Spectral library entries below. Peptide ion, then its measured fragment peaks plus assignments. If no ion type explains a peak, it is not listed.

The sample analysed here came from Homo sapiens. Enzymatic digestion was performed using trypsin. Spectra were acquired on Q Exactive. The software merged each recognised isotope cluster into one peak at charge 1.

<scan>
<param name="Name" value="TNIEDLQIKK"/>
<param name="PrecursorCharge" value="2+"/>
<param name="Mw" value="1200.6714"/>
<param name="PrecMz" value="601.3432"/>
<peak_mz>101.072 102.056 129.103 130.087 147.113 216.098 275.208 357.177 744.464 873.506 986.590</peak_mz>
<intensity>33 27 100 42 55 97 17 18 18 30 19</intensity>
<assignment>"immonium Q" "immonium E" "y(1)-H2O" "y(1)-NH3" "y(1)" "b(2)" "y(2)" "internal-NIE" "y(6)" "y(7)" "y(8)"</assignment>
</scan>
Estimated probability: 99%

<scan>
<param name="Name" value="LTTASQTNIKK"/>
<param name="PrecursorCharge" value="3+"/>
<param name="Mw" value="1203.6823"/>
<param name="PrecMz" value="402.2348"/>
<peak_mz>101.071 129.103 130.087 147.113 187.145 197.128 215.139 275.209 818.474 889.516</peak_mz>
<intensity>17 100 40 46 27 8 12 12 33 12</intensity>
<assignment>"immonium Q" "y(1)-H2O" "y(1)-NH3" "y(1)" "a(2)" "b(2)-H2O" "b(2)" "y(2)" "y(7)" "y(8)"</assignment>
</scan>
Estimated probability: 99%